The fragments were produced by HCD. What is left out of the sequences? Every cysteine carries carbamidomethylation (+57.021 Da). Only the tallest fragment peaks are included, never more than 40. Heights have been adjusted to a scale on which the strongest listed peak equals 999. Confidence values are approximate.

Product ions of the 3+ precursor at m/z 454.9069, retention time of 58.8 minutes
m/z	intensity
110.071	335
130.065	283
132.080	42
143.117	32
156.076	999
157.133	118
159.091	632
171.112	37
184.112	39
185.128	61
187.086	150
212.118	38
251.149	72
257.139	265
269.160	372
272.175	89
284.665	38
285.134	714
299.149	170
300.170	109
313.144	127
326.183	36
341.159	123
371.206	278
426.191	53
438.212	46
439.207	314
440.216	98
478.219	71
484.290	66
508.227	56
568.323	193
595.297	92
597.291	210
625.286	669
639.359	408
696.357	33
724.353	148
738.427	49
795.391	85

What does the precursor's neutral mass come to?
1361.699 Da, the result of (m/z minus 1.00728) times 3.

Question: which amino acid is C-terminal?
Histidine (H).

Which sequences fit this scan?
HFPGWVALWLH
Conf.: firm

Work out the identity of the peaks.
y1	156.08
b2	285.13
b5	625.29
imm. W	159.09
y5	639.36
y2	269.16
imm. H	110.07
b4	439.21
internal ALW	371.21
a2	257.14
a5	597.29
y4	568.32
b6	724.35
b5++	313.14
internal PGW	341.16
internal AL-CO	157.13
internal LW	300.17
internal LW-CO	272.18
b7	795.39
y2-H2O	251.15
internal ALWL	484.29
internal AL	185.13
y6	738.43
y4++	284.67
internal VA	171.11
a6	696.36
internal VA-CO	143.12

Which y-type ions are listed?
y1, y2, y4, y5 and y6.

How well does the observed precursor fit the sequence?
Calculated m/z: 454.9084; error: -3.3 ppm.